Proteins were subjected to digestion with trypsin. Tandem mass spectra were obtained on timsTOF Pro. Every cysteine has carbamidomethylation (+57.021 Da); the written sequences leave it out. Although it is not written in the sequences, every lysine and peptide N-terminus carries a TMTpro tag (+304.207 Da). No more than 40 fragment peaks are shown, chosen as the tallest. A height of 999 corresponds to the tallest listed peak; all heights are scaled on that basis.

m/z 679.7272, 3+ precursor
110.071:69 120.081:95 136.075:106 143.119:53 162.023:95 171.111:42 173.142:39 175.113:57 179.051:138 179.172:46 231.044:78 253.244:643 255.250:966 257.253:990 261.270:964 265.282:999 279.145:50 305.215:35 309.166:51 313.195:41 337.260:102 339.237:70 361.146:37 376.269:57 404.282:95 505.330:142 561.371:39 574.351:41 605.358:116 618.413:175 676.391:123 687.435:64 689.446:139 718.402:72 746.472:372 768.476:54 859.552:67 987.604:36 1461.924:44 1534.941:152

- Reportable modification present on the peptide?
  Negative.

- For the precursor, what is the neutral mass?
  From (m/z − 1.00728) × 3 we get 2036.160 Da.

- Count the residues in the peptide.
  14 amino acid residues.

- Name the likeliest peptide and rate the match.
  VTIAGLAGKDPVQC (0.99)

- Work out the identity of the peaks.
  179.051: y1, 305.215: cleaved tag, 404.282: b1, 505.330: b2, 618.413: b3, 689.446: b4, 746.472: b5, 859.552: b6, 987.604: b8, 1534.941: b10

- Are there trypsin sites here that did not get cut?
  1 in total, after K9.

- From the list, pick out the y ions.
  y1.

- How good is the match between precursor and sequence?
  The calculated value is m/z 679.7268, and the resulting error is +0.6 ppm.

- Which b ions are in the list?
  b1, b2, b3, b4, b5, b6, b8 and b10.